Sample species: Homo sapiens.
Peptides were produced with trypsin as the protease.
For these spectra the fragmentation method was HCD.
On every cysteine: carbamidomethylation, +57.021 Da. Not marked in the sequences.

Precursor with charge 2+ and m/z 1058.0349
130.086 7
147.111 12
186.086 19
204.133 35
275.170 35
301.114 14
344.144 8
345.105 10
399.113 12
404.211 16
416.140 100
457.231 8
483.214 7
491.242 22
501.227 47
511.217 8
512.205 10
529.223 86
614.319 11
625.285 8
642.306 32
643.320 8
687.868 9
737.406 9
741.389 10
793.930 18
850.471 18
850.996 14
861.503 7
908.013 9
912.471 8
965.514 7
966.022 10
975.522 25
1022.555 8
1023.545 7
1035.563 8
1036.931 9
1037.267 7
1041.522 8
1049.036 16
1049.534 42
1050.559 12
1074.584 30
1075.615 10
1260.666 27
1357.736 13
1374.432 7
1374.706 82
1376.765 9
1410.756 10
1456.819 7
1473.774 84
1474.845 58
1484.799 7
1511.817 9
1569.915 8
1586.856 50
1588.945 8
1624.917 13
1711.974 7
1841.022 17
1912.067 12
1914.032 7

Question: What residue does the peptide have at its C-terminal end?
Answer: K (lysine).

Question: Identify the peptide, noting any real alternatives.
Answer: ANDDIIVNWVNRTLSEAGK [good, 90%]

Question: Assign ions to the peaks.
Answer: 130.086 = y(1)-NH3+; 147.111 = y(1)+; 186.086 = b(2)+; 204.133 = y(2)+; 275.170 = y(3)+; 301.114 = b(3)+; 344.144 = internal-DDI; 345.105 = internal-NDD; 399.113 = b(4)-NH3+; 404.211 = y(4)+; 416.140 = b(4)+; 457.231 = internal-DDII; 491.242 = y(5)+; 501.227 = a(5)+; 511.217 = b(5)-H2O+; 529.223 = b(5)+; 625.285 = b(6)-NH3+; 642.306 = b(6)+; 793.930 = y(14)++; 850.471 = y(15)++; 975.522 = y(9)+; 1049.036 = p-H2O++; 1049.534 = p-NH3++; 1074.584 = y(10)+; 1260.666 = y(11)+; 1374.706 = y(12)+; 1473.774 = y(13)+; 1586.856 = y(14)+

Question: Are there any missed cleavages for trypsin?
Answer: Cleavage was missed after R12, for a total of 1.

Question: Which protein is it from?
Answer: Plastin-3 (PLS3, P13797), residues 519 to 537.